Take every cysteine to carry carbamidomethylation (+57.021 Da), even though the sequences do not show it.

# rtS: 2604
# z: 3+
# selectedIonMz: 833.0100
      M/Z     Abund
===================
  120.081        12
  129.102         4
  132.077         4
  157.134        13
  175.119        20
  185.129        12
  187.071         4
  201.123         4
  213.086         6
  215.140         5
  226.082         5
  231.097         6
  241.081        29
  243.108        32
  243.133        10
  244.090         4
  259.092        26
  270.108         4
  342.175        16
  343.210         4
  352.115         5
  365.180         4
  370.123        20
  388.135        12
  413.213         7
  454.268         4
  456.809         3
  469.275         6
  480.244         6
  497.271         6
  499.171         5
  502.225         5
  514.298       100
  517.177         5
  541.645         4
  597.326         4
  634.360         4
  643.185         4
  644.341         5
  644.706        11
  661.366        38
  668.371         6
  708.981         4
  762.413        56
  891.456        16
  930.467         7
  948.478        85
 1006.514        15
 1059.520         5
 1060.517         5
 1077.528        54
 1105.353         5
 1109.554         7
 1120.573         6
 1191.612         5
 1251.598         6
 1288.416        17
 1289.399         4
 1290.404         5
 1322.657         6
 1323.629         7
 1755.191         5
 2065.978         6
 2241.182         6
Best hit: EEEEENDDDNSLEGETFPLER as its M+1 isotope, probability 90%
Formula: C101H150N26O48 | Explained intensity: 68% | Backbone bonds with an ion: 11 of 20 | Protein's organism: Homo sapiens | Observed mass: 2496.008 Da (M+1 peak) | Stretches of unproven order: E5-D9, N10-L12, P18-E20
Fragment annotation:
- y4, 514.298
- y8, 948.478
- y6, 762.413
- y9, 1077.528
- y5, 661.366
- b2-H2O, 241.081
- b2, 259.092
- b3-H2O, 370.123
- y1, 175.119
- b11-H2O, 1288.416
- y7, 891.456
- immonium F, 120.081
- b3, 388.135
- internal-LE, 243.133
- y8-H2O, 930.467
- y4-NH3, 497.271
- a2, 231.097
- b4-H2O, 499.171
- b11-NH3 iso1, 1290.404
- y5-NH3, 644.341
- internal-LE-CO, 215.140
- b9, 1105.353
- b4, 517.177
- b11-NH3, 1289.399
- internal-SL, 201.123
- internal-EG, 187.071

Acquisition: Derived from Homo sapiens. Proteins were proteolysed with trypsin. Acquired with HCD fragmentation.